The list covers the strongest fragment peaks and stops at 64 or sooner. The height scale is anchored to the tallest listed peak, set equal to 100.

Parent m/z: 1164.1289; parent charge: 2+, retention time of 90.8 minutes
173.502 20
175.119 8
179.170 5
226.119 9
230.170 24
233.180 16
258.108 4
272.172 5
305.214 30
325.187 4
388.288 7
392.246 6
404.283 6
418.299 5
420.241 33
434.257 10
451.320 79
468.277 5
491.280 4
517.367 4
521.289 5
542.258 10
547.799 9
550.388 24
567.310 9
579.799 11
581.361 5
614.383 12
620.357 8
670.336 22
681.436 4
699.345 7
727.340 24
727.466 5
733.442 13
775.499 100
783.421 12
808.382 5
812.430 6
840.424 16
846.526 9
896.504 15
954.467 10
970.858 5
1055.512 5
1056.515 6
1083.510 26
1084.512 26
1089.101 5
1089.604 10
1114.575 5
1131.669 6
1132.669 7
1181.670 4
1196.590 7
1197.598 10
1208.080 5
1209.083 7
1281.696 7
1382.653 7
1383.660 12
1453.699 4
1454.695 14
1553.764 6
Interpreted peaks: {"y1 +K(tmtpro)": 451.320, "y2 +V": 550.388, "y4 +PQ": 775.499, "y8": 1131.669, "b1 +(tmtpro)-D": 420.241, "b2 +F": 567.310, "b3 +C(cam)": 727.340, "b4 +L": 840.424, "b5 +N": 954.467, "b6 +E": 1083.510, "b7 +I": 1196.590, "b9 +GE": 1382.653, "b10 +A": 1453.699, "a1": 392.246, "a3": 699.345, "a4": 812.430, "a6": 1055.512, "PQ internal": 226.119, "GEA internal": 258.108, "VPQ internal": 325.187, "tag ion": 305.214, "a6 iso1": 1056.515, "b6 iso1": 1084.512, "y8 iso1": 1132.669, "b7 iso1": 1197.598, "b9 iso1": 1383.660}
Interpretation: (tmtpro)-DFC(cam)LNEIGEAVPQVK(tmtpro)
Estimated probability: 0.99
Modified residues: a TMTpro tag on the N-terminus, carbamidomethylation on C3 and a TMTpro tag on K15; Chemical formula: C91[13C]14H169N21[15N]4O31S; Share of listed intensity explained: 59%; Bond coverage: 12 of 14; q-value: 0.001; Protein: G protein-coupled receptor kinase 3 (Grk3, P26819); Position in protein: 70-84; Species: Rattus norvegicus; Precursor neutral mass: 2326.243 Da

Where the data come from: Taxon: Rattus norvegicus. The sample: material: whole brain. Proteins were proteolysed with trypsin. Spectra were recorded on Orbitrap Fusion using HCD fragmentation.